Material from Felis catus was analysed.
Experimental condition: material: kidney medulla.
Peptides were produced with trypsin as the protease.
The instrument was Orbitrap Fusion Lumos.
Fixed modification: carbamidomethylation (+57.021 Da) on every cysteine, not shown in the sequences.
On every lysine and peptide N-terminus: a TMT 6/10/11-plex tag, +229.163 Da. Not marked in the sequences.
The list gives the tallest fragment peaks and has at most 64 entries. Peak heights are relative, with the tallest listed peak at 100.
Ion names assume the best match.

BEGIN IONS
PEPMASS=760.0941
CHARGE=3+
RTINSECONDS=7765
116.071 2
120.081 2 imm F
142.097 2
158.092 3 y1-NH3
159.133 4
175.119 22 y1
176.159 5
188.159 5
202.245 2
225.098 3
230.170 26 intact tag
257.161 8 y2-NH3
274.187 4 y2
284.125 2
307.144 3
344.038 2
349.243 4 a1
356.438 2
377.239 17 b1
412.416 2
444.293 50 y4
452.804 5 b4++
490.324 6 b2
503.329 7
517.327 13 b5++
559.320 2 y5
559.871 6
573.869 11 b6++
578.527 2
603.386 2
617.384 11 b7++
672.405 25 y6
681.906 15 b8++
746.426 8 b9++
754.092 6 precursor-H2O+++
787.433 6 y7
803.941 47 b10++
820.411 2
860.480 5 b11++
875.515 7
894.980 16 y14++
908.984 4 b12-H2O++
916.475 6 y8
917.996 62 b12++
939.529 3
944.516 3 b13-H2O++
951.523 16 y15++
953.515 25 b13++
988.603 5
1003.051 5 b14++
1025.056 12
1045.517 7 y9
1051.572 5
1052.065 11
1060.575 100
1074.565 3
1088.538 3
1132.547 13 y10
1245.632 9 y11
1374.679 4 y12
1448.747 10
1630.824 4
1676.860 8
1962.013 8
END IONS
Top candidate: FLGKELSEEDLDAVVR
Certainty: 99%
Competing matches: none
PTMs: only the fixed ones
Molecular formula: C96[13C]8H170N22[15N]2O32
Calculated mass: 2277.2622 Da
Mass error: -0.8 ppm
Share of listed intensity explained: 67%
Backbone bonds with an ion: 14 of 15